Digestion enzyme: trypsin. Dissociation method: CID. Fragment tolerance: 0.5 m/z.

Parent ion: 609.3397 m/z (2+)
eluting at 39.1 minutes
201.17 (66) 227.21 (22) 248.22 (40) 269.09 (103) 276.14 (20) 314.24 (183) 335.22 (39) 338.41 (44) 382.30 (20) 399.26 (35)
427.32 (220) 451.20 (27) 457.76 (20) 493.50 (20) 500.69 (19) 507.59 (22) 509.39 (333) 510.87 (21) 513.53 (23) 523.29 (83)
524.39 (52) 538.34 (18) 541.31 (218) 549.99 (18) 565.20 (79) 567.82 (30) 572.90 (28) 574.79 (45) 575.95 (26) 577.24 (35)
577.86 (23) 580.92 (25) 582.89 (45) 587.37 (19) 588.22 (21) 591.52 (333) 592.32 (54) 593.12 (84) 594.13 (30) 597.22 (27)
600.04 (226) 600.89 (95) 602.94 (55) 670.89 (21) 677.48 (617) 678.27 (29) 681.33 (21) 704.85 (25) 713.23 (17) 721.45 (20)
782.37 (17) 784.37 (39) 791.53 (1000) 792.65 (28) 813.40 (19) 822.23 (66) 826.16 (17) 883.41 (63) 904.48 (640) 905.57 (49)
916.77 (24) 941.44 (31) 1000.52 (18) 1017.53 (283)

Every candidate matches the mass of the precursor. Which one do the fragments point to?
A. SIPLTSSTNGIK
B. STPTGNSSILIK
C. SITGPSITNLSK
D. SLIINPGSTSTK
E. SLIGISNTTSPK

Answer: D
Matched b and y ions stand at 3 for A, 0 for B, 5 for C, 14 for D and 5 for E.

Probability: 99%
Explained peaks: 248.22 (y2), 335.22 (y3), 523.29 (y5), 677.48 (y7), 791.53 (y8), 904.48 (y9), 1017.53 (y10), 509.39 (y10^2+), 201.17 (b2), 314.24 (b3), 427.32 (b4), 541.31 (b5), 883.41 (b9), 399.26 (a4), 600.04 (prec-18^2+), 792.65 (y8 isotope), 905.57 (y9 isotope)